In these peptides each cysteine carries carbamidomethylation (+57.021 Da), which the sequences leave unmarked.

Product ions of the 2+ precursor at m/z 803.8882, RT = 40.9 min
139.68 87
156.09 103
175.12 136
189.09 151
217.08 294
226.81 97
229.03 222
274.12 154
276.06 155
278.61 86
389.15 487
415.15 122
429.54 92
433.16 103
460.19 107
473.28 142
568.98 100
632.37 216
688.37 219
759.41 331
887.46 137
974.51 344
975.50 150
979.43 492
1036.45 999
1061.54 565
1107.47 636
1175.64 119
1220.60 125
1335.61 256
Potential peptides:
  SEESLSSQASGAGLQR, 99%
Mods: none; Precursor error: +1.5 ppm; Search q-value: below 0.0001; Protein: Rho GTPase-activating protein 33 (ARHGAP33, O14559); Stretches of unproven order: S1-E2, E3-S4, S10-A12, G13-Q15
Fragment matches: y1 (175.12); a2 (189.09); b2 (217.08); b4-H2O (415.15); b4 (433.16); y4 (473.28); y7 (688.37); y8 (759.41); y9 (887.46); y10 (974.51); y11 (1061.54)
Further peaks fit a co-eluting peptide: LCDLAGPSSTESESR/2 at m/z 804.86, with b2 (274.12); b3 (389.15); y9 (979.43); y10 (1036.45); y13 (1335.61)

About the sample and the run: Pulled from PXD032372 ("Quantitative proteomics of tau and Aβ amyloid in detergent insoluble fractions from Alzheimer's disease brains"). The sample was taken from Homo sapiens. Sample details: material: frontal cortex; clinical group: Alzheimer's disease. The protease used was trypsin. Mass spectrometer: Orbitrap Eclipse. Fragmentation method: HCD.